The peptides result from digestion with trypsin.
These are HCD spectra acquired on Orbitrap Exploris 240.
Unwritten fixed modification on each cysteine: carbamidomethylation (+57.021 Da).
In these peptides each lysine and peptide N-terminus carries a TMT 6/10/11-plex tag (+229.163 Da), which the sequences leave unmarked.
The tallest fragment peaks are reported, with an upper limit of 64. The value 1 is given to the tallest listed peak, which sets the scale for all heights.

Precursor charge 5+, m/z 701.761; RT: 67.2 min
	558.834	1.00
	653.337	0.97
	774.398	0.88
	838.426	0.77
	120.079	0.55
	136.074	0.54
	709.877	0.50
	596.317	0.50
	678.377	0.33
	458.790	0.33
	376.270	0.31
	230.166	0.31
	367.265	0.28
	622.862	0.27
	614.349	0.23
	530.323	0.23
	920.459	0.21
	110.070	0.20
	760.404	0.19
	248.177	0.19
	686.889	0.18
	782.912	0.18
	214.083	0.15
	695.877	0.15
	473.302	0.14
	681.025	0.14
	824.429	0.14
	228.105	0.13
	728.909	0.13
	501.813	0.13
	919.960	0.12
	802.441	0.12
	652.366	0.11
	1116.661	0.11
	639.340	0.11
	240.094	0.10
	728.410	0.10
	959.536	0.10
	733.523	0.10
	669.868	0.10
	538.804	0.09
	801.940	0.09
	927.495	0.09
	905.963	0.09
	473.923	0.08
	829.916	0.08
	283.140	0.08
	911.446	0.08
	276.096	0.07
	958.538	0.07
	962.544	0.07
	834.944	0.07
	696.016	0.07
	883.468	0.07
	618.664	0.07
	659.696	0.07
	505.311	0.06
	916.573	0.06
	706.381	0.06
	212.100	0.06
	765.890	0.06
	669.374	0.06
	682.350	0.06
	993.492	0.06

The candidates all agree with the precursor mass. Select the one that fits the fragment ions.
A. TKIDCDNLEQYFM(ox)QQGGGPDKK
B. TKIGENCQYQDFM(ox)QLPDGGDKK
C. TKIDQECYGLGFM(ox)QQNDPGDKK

Result: A, TKIDCDNLEQYFM(ox)QQGGGPDKK. How many b and y ions match? 21 for A, 3 for B and 7 for C.

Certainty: 99%
Labelled peaks: 558.83 (y7(2+)), 653.34 (b7(2+)), 774.40 (b9(2+)), 838.43 (b10(2+)), 120.08 (immonium F), 136.07 (immonium Y), 709.88 (b8(2+)), 596.32 (b6(2+)), 678.38 (y9-NH3(2+)), 458.79 (b4(2+)), 376.27 (y1), 230.17 (intact tag), 367.27 (y2(2+)), 622.86 (y8(2+)), 614.35 (y8-NH3(2+)), 530.32 (y6(2+)), 920.46 (b11(2+) M+1), 760.40 (y10(2+)), 686.89 (y9(2+)), 473.30 (y4(2+)), 728.91 (y10-CH4SO(2+) M+1), 501.81 (y5(2+)), 919.96 (b11(2+)), 1116.66 (y7), 728.41 (y10-CH4SO(2+)), 733.52 (y2), 538.80 (b5(2+)), 829.92 (b10-NH3(2+)), 911.45 (b11-NH3(2+)), 276.10 (int M(ox)Q), 916.57 (b4), 212.10 (int GGP), 765.89 (b9-NH3(2+)), 993.49 (b12(2+))